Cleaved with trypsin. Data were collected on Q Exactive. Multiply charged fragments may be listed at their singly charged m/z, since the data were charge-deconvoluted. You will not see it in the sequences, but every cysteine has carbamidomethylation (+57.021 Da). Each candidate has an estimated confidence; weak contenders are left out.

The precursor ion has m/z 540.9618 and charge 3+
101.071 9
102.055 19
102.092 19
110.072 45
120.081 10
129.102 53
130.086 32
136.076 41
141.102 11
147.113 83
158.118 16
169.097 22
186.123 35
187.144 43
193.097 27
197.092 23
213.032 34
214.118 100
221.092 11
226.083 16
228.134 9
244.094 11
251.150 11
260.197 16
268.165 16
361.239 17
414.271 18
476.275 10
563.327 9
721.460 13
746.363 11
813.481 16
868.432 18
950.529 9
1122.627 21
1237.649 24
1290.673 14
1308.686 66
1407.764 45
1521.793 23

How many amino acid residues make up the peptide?
The peptide is 15 residues long.

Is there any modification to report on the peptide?
None.

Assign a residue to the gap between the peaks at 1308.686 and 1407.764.
The gap comes to 99.078. The residue that fits is valine (V), residue mass 99.068.

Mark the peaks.
147.113: y1 +K, 260.197: y2 +I, 361.239: y3 +T, 813.481: y7, 950.529: y8 +H, 1122.627: y10 +TA, 1237.649: y11 +D, 1308.686: y12 +A, 1407.764: y13 +V, 1521.793: y14 +N, 214.118: b2 +VN, 129.102: y1-H2O, 130.086: y1-NH3, 1290.673: y12-H2O, 197.092: b2-NH3, 186.123: a2, 110.072: Imm-H

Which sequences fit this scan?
{"VNVADTAHHTTLTIK": "99%"}